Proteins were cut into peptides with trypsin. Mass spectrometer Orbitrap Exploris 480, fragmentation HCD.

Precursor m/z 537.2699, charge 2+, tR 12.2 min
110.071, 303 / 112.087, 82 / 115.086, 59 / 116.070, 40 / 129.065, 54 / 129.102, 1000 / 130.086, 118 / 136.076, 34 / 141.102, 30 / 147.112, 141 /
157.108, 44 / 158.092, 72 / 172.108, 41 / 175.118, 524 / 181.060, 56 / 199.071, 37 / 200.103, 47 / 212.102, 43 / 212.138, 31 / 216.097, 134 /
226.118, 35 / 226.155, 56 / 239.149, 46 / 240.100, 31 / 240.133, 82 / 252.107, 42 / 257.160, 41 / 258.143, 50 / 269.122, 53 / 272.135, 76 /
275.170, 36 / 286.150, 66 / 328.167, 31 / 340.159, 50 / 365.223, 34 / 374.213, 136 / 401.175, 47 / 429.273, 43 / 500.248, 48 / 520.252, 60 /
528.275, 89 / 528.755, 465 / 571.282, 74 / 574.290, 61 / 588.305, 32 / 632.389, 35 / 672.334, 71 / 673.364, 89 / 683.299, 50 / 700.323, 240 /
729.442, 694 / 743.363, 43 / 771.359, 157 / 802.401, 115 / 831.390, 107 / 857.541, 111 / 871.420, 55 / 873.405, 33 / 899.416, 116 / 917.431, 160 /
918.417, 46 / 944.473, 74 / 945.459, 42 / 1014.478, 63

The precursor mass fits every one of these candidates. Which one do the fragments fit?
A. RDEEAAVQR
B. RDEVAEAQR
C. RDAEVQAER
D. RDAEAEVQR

Chosen: B (RDEVAEAQR). Counting the matched b and y ions gives 8 for A, 14 for B, 7 for C and 6 for D.

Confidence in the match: 99%
Marked peaks: y(1) (175.118), y(3) (374.213), y(5) (574.290), y(6) (673.364), y(7) (802.401), y(8) (917.431), b(2) (272.135), b(3) (401.175), b(4) (500.248), b(5) (571.282), b(5)²⁺ (286.150), b(6) (700.323), b(7) (771.359), b(8) (899.416), y(1)-H2O (157.108), y(1)-NH3 (158.092), b(6)-NH3 (683.299), a(7) (743.363), a(8) (871.420), prec-NH3²⁺ (528.755), imm R-NH3 (112.087)